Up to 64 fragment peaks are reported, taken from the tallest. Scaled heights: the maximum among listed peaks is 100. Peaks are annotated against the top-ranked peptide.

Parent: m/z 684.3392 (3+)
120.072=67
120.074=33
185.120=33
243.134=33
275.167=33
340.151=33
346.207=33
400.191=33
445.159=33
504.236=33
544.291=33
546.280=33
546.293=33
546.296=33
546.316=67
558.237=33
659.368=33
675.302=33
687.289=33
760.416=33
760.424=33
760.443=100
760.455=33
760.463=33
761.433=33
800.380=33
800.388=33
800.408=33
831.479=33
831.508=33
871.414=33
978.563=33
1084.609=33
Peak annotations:
* 243.134 = b2+
* 275.167 = y2+
* 346.207 = y3+
* 445.159 = internal EAED
* 546.293 = y5+
* 659.368 = y6+
* 687.289 = b6+
* 760.424 = y7+
* 800.380 = b7+
* 871.414 = b8+
Plausible peptides:
1. LEEAEDLASDFATLEAAQK [0.99]
Modifications: none
Chemical formula: C88H139N21O35
Cleavages seen: 9 of 18
Protein match: Nop domain-containing protein (CHLRE_10g441400v5, A0A2K3DAI9)
Location: 22-40
Protein's organism: Chlamydomonas reinhardtii
Measured neutral mass: 2049.996 Da
Residues whose order the peaks leave open: L1-E2, E3-D6, S9-A12, E15-A16, Q18-K19

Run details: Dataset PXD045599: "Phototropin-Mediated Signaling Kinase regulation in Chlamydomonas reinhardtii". The sample analysed here came from Chlamydomonas reinhardtii. For digestion, trypsin was used. Mass spectrometer: TripleTOF 5600.